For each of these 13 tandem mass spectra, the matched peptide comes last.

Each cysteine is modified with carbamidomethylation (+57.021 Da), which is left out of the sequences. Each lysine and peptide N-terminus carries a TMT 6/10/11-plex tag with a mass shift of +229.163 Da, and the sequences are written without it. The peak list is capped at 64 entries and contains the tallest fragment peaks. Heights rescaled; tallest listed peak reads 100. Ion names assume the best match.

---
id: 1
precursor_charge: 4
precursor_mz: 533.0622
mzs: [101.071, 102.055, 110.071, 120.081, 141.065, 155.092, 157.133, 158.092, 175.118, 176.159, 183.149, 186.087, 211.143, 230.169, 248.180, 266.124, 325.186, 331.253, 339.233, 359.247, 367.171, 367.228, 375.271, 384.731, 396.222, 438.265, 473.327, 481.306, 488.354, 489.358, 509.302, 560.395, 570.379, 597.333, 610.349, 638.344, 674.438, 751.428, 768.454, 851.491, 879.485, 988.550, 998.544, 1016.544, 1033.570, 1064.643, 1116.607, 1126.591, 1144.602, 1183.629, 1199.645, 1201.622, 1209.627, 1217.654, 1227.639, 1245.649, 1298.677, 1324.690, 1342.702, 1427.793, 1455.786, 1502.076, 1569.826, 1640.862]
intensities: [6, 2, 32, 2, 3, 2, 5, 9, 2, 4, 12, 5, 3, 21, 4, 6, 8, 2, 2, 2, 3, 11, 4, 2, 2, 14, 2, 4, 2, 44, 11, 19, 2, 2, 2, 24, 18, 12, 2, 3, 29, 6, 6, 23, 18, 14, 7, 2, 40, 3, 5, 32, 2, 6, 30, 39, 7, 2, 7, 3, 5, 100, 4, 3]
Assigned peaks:
489.358 → y(2) +LK
560.395 → y(3) +A
674.438 → y(4) +N
367.228 → b(1) +H
438.265 → b(2) +A
509.302 → b(3) +A
638.344 → b(4) +E
751.428 → b(5) +L
879.485 → b(6) +Q
1016.544 → b(7) +H
1144.602 → b(8) +Q
1245.649 → b(9) +T
1342.702 → b(10) +P
1455.786 → b(11) +I
1569.826 → b(12) +N
1640.862 → b(13) +A
359.247 → y(1)-NH3
1126.591 → b(8)-H2O
1227.639 → b(9)-H2O
1324.690 → b(10)-H2O
339.233 → a(1)
481.306 → a(3)
610.349 → a(4)
851.491 → a(6)
988.550 → a(7)
1116.607 → a(8)
1217.654 → a(9)
1427.793 → a(11)
158.092 → int(NA-CO)
183.149 → int(PI-CO)
186.087 → int(NA)
211.143 → int(PI)
266.124 → int(QH)
325.186 → int(PIN)
367.171 → int(HQT)
396.222 → int(PINA)
101.071 → imm Q
102.055 → imm E
110.071 → imm H
230.169 → whole tag
Ranked matches:
1. HAAELQHQTPINALK 99%

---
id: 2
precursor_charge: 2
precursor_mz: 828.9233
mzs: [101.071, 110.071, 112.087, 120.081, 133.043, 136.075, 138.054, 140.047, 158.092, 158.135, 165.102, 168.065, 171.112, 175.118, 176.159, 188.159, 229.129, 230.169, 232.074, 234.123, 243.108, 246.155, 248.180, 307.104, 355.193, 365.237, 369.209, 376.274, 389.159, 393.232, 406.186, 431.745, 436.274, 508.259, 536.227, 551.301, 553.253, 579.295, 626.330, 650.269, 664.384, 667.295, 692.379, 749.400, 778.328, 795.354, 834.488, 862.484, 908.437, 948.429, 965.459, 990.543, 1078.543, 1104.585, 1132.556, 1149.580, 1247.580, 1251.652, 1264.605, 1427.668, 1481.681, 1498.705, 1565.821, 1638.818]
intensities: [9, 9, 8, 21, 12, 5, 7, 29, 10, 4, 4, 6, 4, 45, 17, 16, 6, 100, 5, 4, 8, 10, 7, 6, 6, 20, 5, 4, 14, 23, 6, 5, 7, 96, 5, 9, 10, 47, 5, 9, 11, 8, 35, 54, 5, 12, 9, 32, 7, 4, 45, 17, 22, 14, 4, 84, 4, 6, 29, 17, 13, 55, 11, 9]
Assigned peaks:
175.118 → y(1) +R
246.155 → y(2) +A
406.186 → y(3) +C
553.253 → y(4) +F
667.295 → y(5) +N
795.354 → y(6) +Q
908.437 → y(7) +I
965.459 → y(8) +G
1078.543 → y(9) +I
1149.580 → y(10) +A
1264.605 → y(11) +D
393.232 → b(1) +Y
508.259 → b(2) +D
579.295 → b(3) +A
692.379 → b(4) +I
749.400 → b(5) +G
862.484 → b(6) +I
990.543 → b(7) +Q
1104.585 → b(8) +N
1251.652 → b(9) +F
158.092 → y(1)-NH3
229.129 → y(2)-NH3
389.159 → y(3)-NH3
536.227 → y(4)-NH3
650.269 → y(5)-NH3
778.328 → y(6)-NH3
948.429 → y(8)-NH3
1132.556 → y(10)-NH3
1247.580 → y(11)-NH3
365.237 → a(1)
551.301 → a(3)
664.384 → a(4)
834.488 → a(6)
171.112 → int(IG)
232.074 → int(CA)
243.108 → int(QN)
101.071 → imm Q
112.087 → imm R-NH3
120.081 → imm F
133.043 → imm C(cam)
136.075 → imm Y
230.169 → whole tag
Ranked matches:
1. YDAIGIQNFCAR 99%

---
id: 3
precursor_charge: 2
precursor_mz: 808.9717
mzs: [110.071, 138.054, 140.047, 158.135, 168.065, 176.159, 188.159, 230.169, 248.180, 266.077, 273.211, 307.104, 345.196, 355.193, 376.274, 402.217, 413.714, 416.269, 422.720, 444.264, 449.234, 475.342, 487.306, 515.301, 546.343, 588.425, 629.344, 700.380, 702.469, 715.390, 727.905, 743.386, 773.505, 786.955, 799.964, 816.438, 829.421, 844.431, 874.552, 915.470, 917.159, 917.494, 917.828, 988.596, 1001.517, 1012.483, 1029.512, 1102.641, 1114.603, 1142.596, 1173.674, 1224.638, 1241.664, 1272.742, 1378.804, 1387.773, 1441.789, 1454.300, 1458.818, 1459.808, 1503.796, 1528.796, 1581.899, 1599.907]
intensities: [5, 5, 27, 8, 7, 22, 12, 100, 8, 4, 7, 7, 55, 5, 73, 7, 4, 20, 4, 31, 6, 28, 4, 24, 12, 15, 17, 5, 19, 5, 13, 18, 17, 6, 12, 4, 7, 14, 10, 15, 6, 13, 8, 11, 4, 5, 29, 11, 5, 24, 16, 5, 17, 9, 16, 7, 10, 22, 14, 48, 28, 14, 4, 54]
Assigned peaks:
376.274 → y(1) +K
475.342 → y(2) +V
588.425 → y(3) +L
702.469 → y(4) +N
773.505 → y(5) +A
874.552 → y(6) +T
988.596 → y(7) +N
1102.641 → y(8) +N
1173.674 → y(9) +A
1272.742 → y(10) +V
345.196 → b(1) +D
444.264 → b(2) +V
515.301 → b(3) +A
629.344 → b(4) +N
743.386 → b(5) +N
844.431 → b(6) +T
915.470 → b(7) +A
1029.512 → b(8) +N
1142.596 → b(9) +L
1241.664 → b(10) +V
1012.483 → b(8)-NH3
1224.638 → b(10)-NH3
416.269 → a(2)
487.306 → a(3)
715.390 → a(5)
816.438 → a(6)
1001.517 → a(8)
1114.603 → a(9)
799.964 → p-H2O^2
230.169 → whole tag
Ranked matches:
1. DVANNTANLVK 99%

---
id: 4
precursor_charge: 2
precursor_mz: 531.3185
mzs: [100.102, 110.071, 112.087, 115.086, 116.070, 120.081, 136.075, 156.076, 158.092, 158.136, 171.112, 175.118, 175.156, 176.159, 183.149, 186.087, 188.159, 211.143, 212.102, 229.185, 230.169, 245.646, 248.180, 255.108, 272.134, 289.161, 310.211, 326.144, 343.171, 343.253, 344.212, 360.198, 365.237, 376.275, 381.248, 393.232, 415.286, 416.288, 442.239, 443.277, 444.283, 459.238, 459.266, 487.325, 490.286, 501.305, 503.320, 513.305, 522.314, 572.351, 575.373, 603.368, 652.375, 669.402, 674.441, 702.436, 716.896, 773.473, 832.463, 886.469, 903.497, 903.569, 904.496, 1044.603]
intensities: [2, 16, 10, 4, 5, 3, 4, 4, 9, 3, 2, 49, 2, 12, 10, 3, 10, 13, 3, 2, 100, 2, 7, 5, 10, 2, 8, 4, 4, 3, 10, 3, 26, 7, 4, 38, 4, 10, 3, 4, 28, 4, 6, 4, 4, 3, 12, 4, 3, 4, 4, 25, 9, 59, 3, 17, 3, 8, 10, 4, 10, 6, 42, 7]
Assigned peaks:
175.118 → y(1) +R
289.161 → y(2) +N
360.198 → y(3) +A
459.266 → y(4) +V
572.351 → y(5) +I
669.402 → y(6) +P
393.232 → b(1) +Y
490.286 → b(2) +P
603.368 → b(3) +I
702.436 → b(4) +V
773.473 → b(5) +A
158.092 → y(1)-NH3
272.134 → y(2)-NH3
343.171 → y(3)-NH3
442.239 → y(4)-NH3
652.375 → y(6)-NH3
365.237 → a(1)
575.373 → a(3)
674.441 → a(4)
522.314 → p-H2O^2
171.112 → int(VA)
183.149 → int(PI-CO)
186.087 → int(AN)
211.143 → int(PI)
310.211 → int(PIV)
381.248 → int(PIVA)
112.087 → imm R-NH3
136.075 → imm Y
230.169 → whole tag
Ranked matches:
1. YPIVANR 99%

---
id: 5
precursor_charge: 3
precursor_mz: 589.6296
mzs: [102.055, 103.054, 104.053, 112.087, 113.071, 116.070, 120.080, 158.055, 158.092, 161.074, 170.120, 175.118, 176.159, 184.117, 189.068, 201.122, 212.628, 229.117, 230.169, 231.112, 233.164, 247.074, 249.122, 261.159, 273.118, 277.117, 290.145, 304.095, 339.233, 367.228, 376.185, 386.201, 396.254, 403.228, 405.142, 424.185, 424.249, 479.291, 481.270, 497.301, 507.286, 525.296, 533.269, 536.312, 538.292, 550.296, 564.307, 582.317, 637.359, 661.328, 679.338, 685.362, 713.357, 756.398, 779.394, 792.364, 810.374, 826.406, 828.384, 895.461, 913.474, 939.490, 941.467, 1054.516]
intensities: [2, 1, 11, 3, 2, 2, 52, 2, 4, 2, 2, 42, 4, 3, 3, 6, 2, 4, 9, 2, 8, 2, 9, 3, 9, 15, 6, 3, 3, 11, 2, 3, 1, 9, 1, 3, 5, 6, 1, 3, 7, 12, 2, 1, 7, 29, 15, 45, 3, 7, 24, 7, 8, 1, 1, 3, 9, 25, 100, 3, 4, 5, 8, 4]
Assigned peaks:
175.118 → y(1) +R
290.145 → y(2) +D
403.228 → y(3) +I
550.296 → y(4) +F
679.338 → y(5) +E
826.406 → y(6) +F
939.490 → y(7) +L
1054.516 → y(8) +D
367.228 → b(1) +H
184.117 → b(1)^2
424.249 → b(2) +G
212.628 → b(2)^2
525.296 → b(3) +T
582.317 → b(4) +G
713.357 → b(5) +M
828.384 → b(6) +D
941.467 → b(7) +L
158.092 → y(1)-NH3
273.118 → y(2)-NH3
386.201 → y(3)-NH3
533.269 → y(4)-NH3
661.328 → y(5)-H2O
507.286 → b(3)-H2O
564.307 → b(4)-H2O
810.374 → b(6)-H2O
339.233 → a(1)
396.254 → a(2)
497.301 → a(3)
685.362 → a(5)
913.474 → a(7)
161.074 → int(GM-CO)
189.068 → int(GM)
201.122 → int(DL-CO)
229.117 → int(DL)
233.164 → int(LF-CO)
247.074 → int(MD)
249.122 → int(FE-CO)
261.159 → int(LF)
277.117 → int(FE)
304.095 → int(GMD)
376.185 → int(DLF)
405.142 → int(TGMD)
424.185 → int(FEF)
102.055 → imm E
104.053 → imm M
112.087 → imm R-NH3
120.080 → imm F
230.169 → whole tag
Ranked matches:
1. HGTGMDLFEFIDR 99%

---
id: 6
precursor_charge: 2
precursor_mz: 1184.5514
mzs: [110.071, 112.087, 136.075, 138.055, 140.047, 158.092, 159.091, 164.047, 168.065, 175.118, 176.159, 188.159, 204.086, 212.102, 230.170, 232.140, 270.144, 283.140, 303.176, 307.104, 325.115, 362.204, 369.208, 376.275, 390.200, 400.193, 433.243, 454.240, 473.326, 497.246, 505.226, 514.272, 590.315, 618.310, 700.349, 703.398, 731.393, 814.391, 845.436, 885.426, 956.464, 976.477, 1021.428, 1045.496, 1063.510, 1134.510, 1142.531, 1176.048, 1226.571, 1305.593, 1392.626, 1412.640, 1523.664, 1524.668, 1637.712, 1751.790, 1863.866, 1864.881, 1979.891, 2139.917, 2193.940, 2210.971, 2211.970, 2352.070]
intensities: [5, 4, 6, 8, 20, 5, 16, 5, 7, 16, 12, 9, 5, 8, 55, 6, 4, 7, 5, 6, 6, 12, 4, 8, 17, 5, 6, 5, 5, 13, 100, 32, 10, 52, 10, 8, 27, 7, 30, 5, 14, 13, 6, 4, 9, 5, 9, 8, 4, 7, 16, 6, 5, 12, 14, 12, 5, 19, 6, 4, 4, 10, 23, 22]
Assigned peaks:
175.118 → y(1) +R
232.140 → y(2) +G
303.176 → y(3) +A
514.272 → y(5) +PN
700.349 → y(6) +W
814.391 → y(7) +N
885.426 → y(8) +A
956.464 → y(9) +A
1142.531 → y(11) +GE
1305.593 → y(12) +Y
1392.626 → y(13) +S
1523.664 → y(14) +M
1637.712 → y(15) +N
1863.866 → y(17) +LI
390.200 → b(1) +C
505.226 → b(2) +D
618.310 → b(3) +L
731.393 → b(4) +I
845.436 → b(5) +N
976.477 → b(6) +M
1063.510 → b(7) +S
1226.571 → b(8) +Y
1412.640 → b(10) +GE
158.092 → y(1)-NH3
400.193 → y(4)-NH3
497.246 → y(5)-NH3
1045.496 → b(7)-H2O
362.204 → a(1)
590.315 → a(3)
703.398 → a(4)
1176.048 → p-NH3^2
212.102 → int(PN)
283.140 → int(PNA)
112.087 → imm R-NH3
136.075 → imm Y
159.091 → imm W
230.170 → whole tag
Ranked matches:
1. CDLINMSYGEAANWPNAGR 99%

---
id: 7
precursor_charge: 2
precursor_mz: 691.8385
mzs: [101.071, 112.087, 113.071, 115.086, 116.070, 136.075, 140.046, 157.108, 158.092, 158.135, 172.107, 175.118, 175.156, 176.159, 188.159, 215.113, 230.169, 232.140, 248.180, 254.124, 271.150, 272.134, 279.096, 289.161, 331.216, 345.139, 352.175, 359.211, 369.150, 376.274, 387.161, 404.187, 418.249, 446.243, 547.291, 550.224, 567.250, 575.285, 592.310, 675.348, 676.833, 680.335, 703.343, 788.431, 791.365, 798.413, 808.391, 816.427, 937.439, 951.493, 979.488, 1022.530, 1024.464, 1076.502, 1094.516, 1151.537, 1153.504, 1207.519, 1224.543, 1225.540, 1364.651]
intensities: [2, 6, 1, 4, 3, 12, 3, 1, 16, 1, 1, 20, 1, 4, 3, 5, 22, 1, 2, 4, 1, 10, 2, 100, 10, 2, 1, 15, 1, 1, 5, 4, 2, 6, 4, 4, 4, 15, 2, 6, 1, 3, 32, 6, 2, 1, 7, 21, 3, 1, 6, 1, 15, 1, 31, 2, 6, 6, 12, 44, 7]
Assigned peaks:
175.118 → y(1) +R
232.140 → y(2) +G
289.161 → y(3) +G
404.187 → y(4) +D
567.250 → y(5) +Y
680.335 → y(6) +I
808.391 → y(7) +Q
937.439 → y(8) +E
1024.464 → y(9) +S
359.211 → b(1) +E
446.243 → b(2) +S
575.285 → b(3) +E
703.343 → b(4) +Q
816.427 → b(5) +I
979.488 → b(6) +Y
1094.516 → b(7) +D
1151.537 → b(8) +G
157.108 → y(1)-H2O
158.092 → y(1)-NH3
215.113 → y(2)-NH3
271.150 → y(3)-H2O
272.134 → y(3)-NH3
387.161 → y(4)-NH3
550.224 → y(5)-NH3
791.365 → y(7)-NH3
798.413 → b(5)-H2O
1076.502 → b(7)-H2O
331.216 → a(1)
418.249 → a(2)
547.291 → a(3)
675.348 → a(4)
788.431 → a(5)
951.493 → a(6)
279.096 → int(YD)
345.139 → int(SEQ)
101.071 → imm Q
112.087 → imm R-NH3
136.075 → imm Y
230.169 → whole tag
Ranked matches:
1. ESEQIYDGGR 99%

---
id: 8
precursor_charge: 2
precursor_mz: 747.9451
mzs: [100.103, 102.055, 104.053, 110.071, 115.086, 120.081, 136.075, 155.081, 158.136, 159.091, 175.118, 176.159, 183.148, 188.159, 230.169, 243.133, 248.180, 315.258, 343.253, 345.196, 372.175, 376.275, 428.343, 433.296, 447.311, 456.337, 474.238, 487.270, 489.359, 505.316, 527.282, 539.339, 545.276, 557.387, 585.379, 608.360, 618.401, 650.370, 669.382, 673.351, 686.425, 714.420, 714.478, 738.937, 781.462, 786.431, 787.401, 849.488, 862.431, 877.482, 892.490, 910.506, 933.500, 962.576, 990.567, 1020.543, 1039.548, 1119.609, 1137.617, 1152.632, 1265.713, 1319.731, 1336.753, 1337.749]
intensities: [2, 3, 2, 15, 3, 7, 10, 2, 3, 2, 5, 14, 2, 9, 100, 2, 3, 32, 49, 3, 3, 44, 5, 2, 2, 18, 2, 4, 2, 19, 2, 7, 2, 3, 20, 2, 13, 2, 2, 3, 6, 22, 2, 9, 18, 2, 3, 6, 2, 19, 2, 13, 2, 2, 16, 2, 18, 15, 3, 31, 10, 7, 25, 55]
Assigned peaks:
376.275 → y(1) +K
505.316 → y(2) +E
618.401 → y(3) +L
781.462 → y(4) +Y
910.506 → y(5) +E
1039.548 → y(6) +E
1152.632 → y(7) +I
343.253 → b(1) +I
456.337 → b(2) +I
585.379 → b(3) +E
714.420 → b(4) +E
877.482 → b(5) +Y
990.567 → b(6) +L
1119.609 → b(7) +E
892.490 → y(5)-H2O
315.258 → a(1)
428.343 → a(2)
557.387 → a(3)
686.425 → a(4)
849.488 → a(5)
962.576 → a(6)
738.937 → p-H2O^2
243.133 → int(IE)
372.175 → int(IEE)
102.055 → imm E
136.075 → imm Y
230.169 → whole tag
Ranked matches:
1. IIEEYLEK 99%

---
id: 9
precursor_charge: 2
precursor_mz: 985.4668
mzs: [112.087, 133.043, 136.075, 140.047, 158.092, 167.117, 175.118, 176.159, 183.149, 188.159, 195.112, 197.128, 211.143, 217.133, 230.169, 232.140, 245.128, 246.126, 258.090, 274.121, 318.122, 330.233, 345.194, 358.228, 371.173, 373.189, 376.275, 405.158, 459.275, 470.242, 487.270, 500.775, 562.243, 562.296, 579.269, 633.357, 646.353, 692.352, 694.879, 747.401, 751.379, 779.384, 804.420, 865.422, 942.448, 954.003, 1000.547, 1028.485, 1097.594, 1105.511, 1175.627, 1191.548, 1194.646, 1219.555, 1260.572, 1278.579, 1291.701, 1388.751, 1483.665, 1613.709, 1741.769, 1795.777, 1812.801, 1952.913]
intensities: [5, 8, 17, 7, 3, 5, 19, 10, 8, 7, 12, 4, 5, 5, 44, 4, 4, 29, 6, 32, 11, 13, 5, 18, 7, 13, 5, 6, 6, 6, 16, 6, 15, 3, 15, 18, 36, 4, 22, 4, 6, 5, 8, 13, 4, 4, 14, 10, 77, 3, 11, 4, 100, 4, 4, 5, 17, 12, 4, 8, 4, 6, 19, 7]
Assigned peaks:
175.118 → y(1) +R
579.269 → y(4) +PFC
692.352 → y(5) +L
779.384 → y(6) +S
942.448 → y(7) +Y
1105.511 → y(8) +Y
1219.555 → y(9) +N
1483.665 → y(11) +TY
358.228 → b(1) +Q
487.270 → b(2) +E
751.379 → b(4) +TY
865.422 → b(5) +N
1028.485 → b(6) +Y
1191.548 → b(7) +Y
1278.579 → b(8) +S
158.092 → y(1)-NH3
318.122 → y(2)-NH3
562.243 → y(4)-NH3
470.242 → b(2)-NH3
1260.572 → b(8)-H2O
330.233 → a(1)
459.275 → a(2)
405.158 → int(PFC)
112.087 → imm R-NH3
133.043 → imm C(cam)
136.075 → imm Y
230.169 → whole tag
Ranked matches:
1. QETYNYYSLPFCR 99%

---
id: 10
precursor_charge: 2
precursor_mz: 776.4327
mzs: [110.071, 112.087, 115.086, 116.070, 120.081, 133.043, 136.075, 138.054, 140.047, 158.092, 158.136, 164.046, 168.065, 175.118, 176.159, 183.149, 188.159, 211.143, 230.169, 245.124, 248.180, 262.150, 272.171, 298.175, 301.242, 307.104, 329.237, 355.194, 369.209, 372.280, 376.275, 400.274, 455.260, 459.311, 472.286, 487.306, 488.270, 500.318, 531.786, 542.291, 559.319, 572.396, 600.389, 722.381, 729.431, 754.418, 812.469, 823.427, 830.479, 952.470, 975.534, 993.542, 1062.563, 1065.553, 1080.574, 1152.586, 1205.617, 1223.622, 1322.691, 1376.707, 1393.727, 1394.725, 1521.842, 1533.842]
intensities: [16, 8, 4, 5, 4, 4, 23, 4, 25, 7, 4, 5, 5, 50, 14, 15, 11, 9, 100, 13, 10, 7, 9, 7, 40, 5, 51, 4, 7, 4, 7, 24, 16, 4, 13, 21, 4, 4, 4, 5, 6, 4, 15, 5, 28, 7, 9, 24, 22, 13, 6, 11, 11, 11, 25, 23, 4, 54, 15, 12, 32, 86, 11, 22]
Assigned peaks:
175.118 → y(1) +R
262.150 → y(2) +S
472.286 → y(4) +PI
559.319 → y(5) +S
722.381 → y(6) +Y
823.427 → y(7) +T
952.470 → y(8) +E
1065.553 → y(9) +L
1152.586 → y(10) +S
1223.622 → y(11) +A
329.237 → b(1) +V
400.274 → b(2) +A
487.306 → b(3) +S
600.389 → b(4) +L
729.431 → b(5) +E
830.479 → b(6) +T
993.542 → b(7) +Y
1080.574 → b(8) +S
158.092 → y(1)-NH3
245.124 → y(2)-NH3
455.260 → y(4)-NH3
542.291 → y(5)-NH3
1205.617 → y(11)-H2O
812.469 → b(6)-H2O
975.534 → b(7)-H2O
1062.563 → b(8)-H2O
301.242 → a(1)
372.280 → a(2)
459.311 → a(3)
572.396 → a(4)
183.149 → int(PI-CO)
211.143 → int(PI)
298.175 → int(SPI)
112.087 → imm R-NH3
136.075 → imm Y
230.169 → whole tag
Ranked matches:
1. VASLETYSPISR 99%

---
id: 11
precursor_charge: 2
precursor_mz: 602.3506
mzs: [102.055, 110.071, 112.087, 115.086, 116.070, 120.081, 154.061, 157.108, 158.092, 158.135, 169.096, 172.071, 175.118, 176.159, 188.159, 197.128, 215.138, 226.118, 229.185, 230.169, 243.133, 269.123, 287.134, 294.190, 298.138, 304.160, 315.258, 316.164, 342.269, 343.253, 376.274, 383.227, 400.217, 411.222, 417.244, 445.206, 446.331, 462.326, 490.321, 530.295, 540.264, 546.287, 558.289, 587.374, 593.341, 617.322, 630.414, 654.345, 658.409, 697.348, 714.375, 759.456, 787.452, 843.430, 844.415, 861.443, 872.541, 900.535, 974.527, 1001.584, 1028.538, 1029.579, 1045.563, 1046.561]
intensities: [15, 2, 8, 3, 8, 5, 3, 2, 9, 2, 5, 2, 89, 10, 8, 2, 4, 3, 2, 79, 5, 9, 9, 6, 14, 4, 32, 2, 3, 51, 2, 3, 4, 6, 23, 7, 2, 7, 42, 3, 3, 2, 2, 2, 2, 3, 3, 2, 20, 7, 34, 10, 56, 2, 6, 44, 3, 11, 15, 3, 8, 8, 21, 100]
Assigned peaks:
175.118 → y(1) +R
304.160 → y(2) +E
417.244 → y(3) +I
546.287 → y(4) +E
617.322 → y(5) +A
714.375 → y(6) +P
861.443 → y(7) +F
343.253 → b(1) +I
490.321 → b(2) +F
587.374 → b(3) +P
658.409 → b(4) +A
787.452 → b(5) +E
900.535 → b(6) +I
1029.579 → b(7) +E
157.108 → y(1)-H2O
158.092 → y(1)-NH3
287.134 → y(2)-NH3
400.217 → y(3)-NH3
697.348 → y(6)-NH3
843.430 → y(7)-H2O
844.415 → y(7)-NH3
315.258 → a(1)
462.326 → a(2)
630.414 → a(4)
759.456 → a(5)
872.541 → a(6)
1001.584 → a(7)
593.341 → p-H2O^2
169.096 → int(PA)
215.138 → int(EI-CO)
243.133 → int(EI)
298.138 → int(PAE)
316.164 → int(FPA)
411.222 → int(PAEI)
445.206 → int(FPAE)
540.264 → int(PAEIE)
102.055 → imm E
112.087 → imm R-NH3
120.081 → imm F
230.169 → whole tag
Ranked matches:
1. IFPAEIER 90%
2. IFPAELER 10%

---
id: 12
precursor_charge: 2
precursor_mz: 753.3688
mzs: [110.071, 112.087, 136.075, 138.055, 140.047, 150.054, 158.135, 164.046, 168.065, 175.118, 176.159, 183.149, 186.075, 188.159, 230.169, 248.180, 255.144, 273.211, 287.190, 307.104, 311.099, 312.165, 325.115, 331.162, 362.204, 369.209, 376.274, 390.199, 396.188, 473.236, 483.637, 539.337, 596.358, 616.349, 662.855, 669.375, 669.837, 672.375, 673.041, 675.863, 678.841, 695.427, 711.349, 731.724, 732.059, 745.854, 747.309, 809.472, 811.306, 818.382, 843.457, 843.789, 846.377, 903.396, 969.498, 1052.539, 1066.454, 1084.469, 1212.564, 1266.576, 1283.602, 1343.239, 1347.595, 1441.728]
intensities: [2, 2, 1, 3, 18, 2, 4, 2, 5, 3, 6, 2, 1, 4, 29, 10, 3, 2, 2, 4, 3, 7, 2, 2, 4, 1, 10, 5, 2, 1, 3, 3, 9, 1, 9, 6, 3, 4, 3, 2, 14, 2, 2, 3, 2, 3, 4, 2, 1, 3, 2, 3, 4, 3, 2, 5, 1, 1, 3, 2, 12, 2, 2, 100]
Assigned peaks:
376.274 → y(1) +K
539.337 → y(2) +Y
596.358 → y(3) +G
695.427 → y(4) +V
809.472 → y(5) +N
969.498 → y(6) +C
390.199 → b(1) +C
811.306 → b(4) +M(+15.99)CN
1052.539 → y(7)-CH4SO
473.236 → b(2)-CH4SO
747.309 → b(4)-CH4SO
846.377 → b(5)-CH4SO
903.396 → b(6)-CH4SO
1066.454 → b(7)-CH4SO
362.204 → a(1)
136.075 → imm Y
230.169 → whole tag
Ranked matches:
1. CM(+15.99)CNVGYK 90%

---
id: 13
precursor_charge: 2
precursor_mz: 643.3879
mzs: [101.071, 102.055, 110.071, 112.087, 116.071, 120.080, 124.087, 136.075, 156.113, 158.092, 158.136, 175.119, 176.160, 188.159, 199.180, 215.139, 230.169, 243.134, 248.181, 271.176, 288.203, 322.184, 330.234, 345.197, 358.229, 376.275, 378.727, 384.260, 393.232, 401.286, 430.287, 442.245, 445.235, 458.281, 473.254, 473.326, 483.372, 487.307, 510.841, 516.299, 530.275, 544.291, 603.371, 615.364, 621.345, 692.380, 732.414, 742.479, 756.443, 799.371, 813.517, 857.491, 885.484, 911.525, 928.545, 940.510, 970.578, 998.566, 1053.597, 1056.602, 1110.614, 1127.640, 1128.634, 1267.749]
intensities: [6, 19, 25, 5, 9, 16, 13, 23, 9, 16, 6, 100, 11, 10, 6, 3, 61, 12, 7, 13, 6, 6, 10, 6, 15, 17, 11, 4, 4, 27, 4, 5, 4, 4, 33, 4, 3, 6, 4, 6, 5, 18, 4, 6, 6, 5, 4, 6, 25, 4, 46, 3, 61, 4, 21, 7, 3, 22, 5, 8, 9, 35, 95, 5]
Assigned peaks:
175.119 → y(1) +R
288.203 → y(2) +L
401.286 → y(3) +L
742.479 → y(6) +VLE
813.517 → y(7) +A
928.545 → y(8) +D
358.229 → b(1) +Q
473.254 → b(2) +D
544.291 → b(3) +A
756.443 → b(5) +VL
885.484 → b(6) +E
998.566 → b(7) +L
158.092 → y(1)-NH3
271.176 → y(2)-NH3
384.260 → y(3)-NH3
911.525 → y(8)-NH3
330.234 → a(1)
516.299 → a(3)
857.491 → a(6)
970.578 → a(7)
215.139 → int(LE-CO)
243.134 → int(LE)
101.071 → imm Q
102.055 → imm E
112.087 → imm R-NH3
230.169 → whole tag
Ranked matches:
1. QDAVLELLR 99%

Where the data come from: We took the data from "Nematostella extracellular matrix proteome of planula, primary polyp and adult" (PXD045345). The sample analysed here came from Nematostella vectensis. Digest: trypsin. Mass spectrometer: Q Exactive.